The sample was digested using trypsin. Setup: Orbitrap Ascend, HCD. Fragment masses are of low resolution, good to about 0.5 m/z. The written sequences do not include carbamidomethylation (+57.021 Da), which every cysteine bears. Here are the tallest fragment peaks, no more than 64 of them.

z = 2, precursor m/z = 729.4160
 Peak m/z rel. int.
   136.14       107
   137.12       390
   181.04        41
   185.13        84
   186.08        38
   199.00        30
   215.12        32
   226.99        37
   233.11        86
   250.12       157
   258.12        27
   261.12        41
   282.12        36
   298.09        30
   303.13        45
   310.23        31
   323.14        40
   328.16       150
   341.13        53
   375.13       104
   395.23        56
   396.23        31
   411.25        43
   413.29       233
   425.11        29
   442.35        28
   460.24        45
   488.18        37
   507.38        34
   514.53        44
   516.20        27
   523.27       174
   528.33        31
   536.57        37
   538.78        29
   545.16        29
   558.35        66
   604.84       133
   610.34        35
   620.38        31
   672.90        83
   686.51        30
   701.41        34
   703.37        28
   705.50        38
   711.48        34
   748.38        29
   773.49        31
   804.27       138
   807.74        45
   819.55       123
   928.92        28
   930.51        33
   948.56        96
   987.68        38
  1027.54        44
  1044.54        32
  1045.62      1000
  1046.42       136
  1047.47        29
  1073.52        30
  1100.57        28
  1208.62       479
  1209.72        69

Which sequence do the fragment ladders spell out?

The precursor ion at m/z 729.4160 carries charge 2+, so its neutral mass is 1456.817 Da.

y ladder (C-terminus first), start = water + proton (19.018):
y(n) 185.13: +166.11 = a gap of unknown composition
y(n) 298.09: +112.96 = L/I
y(n) 411.25: +113.16 = L/I
y(n) 558.35: +147.10 = F
y(n) 705.50: +147.15 = F
y(n) 819.55: +114.05 = N
y(n) 948.56: +129.01 = E
y(n) 1045.62: +97.06 = P
y(n) 1208.62: +163.00 = Y
Delta mass, final y ion to intact peptide (MH+): 249.20 = a gap of unknown composition

b series, read from the N-terminus, starting from a proton (1.007):
b(n) 250.12: +249.11 = a gap of unknown composition
b(n) 413.29: +163.17 = Y

So far the sequence reads [249.11 Da]YPENFFLL[166.11 Da], with masses in place of the unread parts. L is written for L/I.

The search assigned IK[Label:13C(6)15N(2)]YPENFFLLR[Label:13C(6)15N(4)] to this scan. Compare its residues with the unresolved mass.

- IK[Label:13C(6)15N(2)]: calculated 249.193, observed 249.11
- R[Label:13C(6)15N(4)]: calculated 166.109, observed 166.11
Whole peptide: calculated 1456.820 Da, measured 1456.817.

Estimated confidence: 99%
Peak assignments:
ion	m/z
y1 +R[Label:13C(6)15N(4)]	185.13
y2 +L	298.09
y3 +L	411.25
y4 +F	558.35
y5 +F	705.50
y6 +N	819.55
y7 +E	948.56
y8 +P	1045.62
y8^2+	523.27
y9 +Y	1208.62
y9^2+	604.84
y10^2+ +K[Label:13C(6)15N(2)]	672.90
b2 +IK[Label:13C(6)15N(2)]	250.12
b3 +Y	413.29
y7-18	930.51
y8-18	1027.54
b2-17	233.11
b3-18	395.23
imm Y	136.14
y8 isotope	1046.42
y9 isotope	1209.72